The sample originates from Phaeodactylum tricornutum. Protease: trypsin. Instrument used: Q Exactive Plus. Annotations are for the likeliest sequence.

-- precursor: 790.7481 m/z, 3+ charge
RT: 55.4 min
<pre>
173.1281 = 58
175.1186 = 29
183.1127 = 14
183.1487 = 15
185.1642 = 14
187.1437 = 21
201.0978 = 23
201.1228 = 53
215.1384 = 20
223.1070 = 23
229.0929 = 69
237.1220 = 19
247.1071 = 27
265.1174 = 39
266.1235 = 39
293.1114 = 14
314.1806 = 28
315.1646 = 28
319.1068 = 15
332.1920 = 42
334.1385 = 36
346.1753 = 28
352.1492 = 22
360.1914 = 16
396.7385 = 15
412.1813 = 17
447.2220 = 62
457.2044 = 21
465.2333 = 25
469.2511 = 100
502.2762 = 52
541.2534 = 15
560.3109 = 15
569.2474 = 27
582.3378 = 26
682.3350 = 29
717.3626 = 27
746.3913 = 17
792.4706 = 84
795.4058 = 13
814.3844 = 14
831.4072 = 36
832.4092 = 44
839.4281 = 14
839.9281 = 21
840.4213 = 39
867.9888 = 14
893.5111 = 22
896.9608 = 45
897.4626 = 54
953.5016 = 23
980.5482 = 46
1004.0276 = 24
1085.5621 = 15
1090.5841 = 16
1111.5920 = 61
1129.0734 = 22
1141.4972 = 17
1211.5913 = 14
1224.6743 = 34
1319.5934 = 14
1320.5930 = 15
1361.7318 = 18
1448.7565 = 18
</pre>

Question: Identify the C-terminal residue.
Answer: That is lysine (K).

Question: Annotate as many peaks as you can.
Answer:
  332.1920 y(3)+ +QGK
  469.2511 y(4)+ +H
  582.3378 y(5)+ +I
  792.4706 y(7)+ +PL
  396.7385 y(7)++
  893.5111 y(8)+ +T
  980.5482 y(9)+ +S
  1111.5920 y(10)+ +M
  1224.6743 y(11)+ +L
  1361.7318 y(12)+ +H
  1448.7565 y(13)+ +S
  840.4213 y(15)++ +C(+57.02)A
  896.9608 y(16)++ +L
  953.5016 y(17)++ +I
  1004.0276 y(18)++ +T
  1085.5621 y(19)++ +Y
  1129.0734 y(20)++ +S
  201.1228 b(2)+ +IS
  465.2333 b(4)+ +YT
  314.1806 y(3)-H2O+
  315.1646 y(3)-NH3+
  831.4072 y(15)-H2O++
  183.1127 b(2)-H2O+
  346.1753 b(3)-H2O+
  447.2220 b(4)-H2O+
  560.3109 b(5)-H2O+
  173.1281 a(2)+
  187.1437 internal TI-CO
  215.1384 internal TI
  237.1220 internal YT-CO
  247.1071 internal YT-H2O
  265.1174 internal YT
  266.1235 internal HQ
  319.1068 internal C(+57.02)AS
  334.1385 internal SYT-H2O
  352.1492 internal SYT
  897.4626 y(16)++ isotope

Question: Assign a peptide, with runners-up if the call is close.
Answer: ISYTILC(+57.02)ASHLMSTPLIHQGK
Estimated confidence: 99%
Competing matches: n/a

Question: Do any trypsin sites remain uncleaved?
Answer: Zero.